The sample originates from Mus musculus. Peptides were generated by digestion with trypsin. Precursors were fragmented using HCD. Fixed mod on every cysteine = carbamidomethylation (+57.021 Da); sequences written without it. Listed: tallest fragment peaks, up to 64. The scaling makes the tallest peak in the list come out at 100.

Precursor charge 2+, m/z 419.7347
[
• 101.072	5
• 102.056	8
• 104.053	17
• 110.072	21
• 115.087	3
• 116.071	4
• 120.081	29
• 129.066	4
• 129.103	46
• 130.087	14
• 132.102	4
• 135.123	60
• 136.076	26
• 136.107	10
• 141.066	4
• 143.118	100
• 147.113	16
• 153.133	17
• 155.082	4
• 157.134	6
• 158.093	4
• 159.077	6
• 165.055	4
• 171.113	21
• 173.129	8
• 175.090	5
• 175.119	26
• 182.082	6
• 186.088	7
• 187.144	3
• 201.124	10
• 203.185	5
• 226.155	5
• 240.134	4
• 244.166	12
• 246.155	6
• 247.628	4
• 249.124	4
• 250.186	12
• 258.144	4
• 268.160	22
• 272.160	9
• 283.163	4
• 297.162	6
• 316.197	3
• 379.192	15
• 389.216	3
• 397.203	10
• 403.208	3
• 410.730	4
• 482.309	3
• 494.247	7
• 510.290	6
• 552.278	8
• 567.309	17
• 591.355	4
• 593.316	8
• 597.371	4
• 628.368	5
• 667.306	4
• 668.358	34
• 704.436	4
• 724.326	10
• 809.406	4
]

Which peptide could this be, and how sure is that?
1. GITGIEDK[+6.0201] [99%]

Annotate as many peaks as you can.
143.118 = a2, 135.123 = y1-H2O, 668.358 = y6, 268.160 = y2, 171.113 = b2, 567.309 = y5, 153.133 = y1, 379.192 = y3-H2O, 244.166 = a3, 136.107 = y1-NH3, 397.203 = y3, 272.160 = b3, 102.056 = imm(E), 510.290 = y4, 410.730 = precursor-H2O 2+

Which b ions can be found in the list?
b2 and b3.